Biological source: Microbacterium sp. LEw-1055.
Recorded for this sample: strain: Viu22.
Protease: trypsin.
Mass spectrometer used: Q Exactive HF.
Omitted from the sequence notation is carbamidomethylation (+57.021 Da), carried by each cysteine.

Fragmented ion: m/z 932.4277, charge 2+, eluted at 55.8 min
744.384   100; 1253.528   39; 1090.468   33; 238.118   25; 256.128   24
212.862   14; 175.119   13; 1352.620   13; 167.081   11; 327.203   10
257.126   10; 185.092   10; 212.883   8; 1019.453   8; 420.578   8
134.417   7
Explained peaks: 175.119 -> y1 +R, 744.384 -> y7, 1019.453 -> y9 +CD, 1090.468 -> y10 +A, 1253.528 -> y11 +Y, 1352.620 -> y12 +V, 257.126 -> b3 +AAN, 167.081 -> internal PS-H2O, 185.092 -> internal PS, 238.118 -> internal PSA-H2O, 256.128 -> internal PSA
Leading candidate: AANPSAVYACDPVMGNAR
How sure: good
Other possibilities: none
Precursor error: +0.3 ppm
Explained intensity: 86%
Cleavages seen: 7 of 17
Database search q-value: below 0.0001
Neutral mass: 1862.841 Da